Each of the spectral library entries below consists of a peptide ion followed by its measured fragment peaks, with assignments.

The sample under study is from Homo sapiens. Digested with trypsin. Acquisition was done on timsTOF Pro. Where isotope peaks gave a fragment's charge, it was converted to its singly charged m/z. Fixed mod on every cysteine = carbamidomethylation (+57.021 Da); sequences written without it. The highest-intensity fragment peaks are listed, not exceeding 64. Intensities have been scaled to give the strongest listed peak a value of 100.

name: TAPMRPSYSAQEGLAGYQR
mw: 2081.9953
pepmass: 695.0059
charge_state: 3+
masses: [366.682, 401.126, 401.186, 437.715, 466.235, 491.732, 495.595, 502.251, 509.743, 511.251, 540.265, 566.279, 587.781, 594.300, 601.258, 612.548, 619.962, 626.298, 633.307, 638.315, 653.061, 660.304, 677.996, 689.048, 699.833, 705.334, 707.395, 708.390, 715.319, 732.360, 764.406, 803.391, 819.377, 821.385, 880.086, 893.452, 894.423, 895.452, 908.443, 920.434, 928.382, 947.433, 948.452, 963.462, 991.465, 1004.495, 1021.498, 1044.513, 1047.515, 1062.506, 1102.487, 1147.522, 1153.563, 1159.525, 1176.523, 1204.540, 1376.626, 1444.707, 1461.704, 1489.723, 1521.976, 1784.321, 1893.892, 1910.924]
heights: [6, 10, 5, 6, 12, 7, 7, 7, 8, 20, 24, 7, 6, 100, 5, 18, 6, 5, 5, 11, 9, 17, 7, 8, 6, 8, 8, 23, 6, 6, 99, 7, 10, 7, 5, 16, 21, 6, 7, 5, 10, 12, 7, 5, 6, 35, 9, 75, 9, 27, 15, 21, 8, 16, 6, 24, 16, 11, 6, 12, 9, 8, 12, 93]
ion: [null, null, "b4", null, "y3", null, null, "y9-H2O 2+", null, "y9 2+", "b5-NH3", null, null, "y5", null, null, null, null, null, null, null, "b12 2+", null, null, null, null, "y6", null, null, null, "y7", null, null, null, null, "y8", null, null, null, null, null, "y17-NH3 2+", null, null, "b9", "y9-NH3", "y9", "b10-H2O", null, "b10", null, null, null, null, null, null, "b13", null, null, "b14", null, null, "y17-NH3", "y17"]
Match confidence: 99%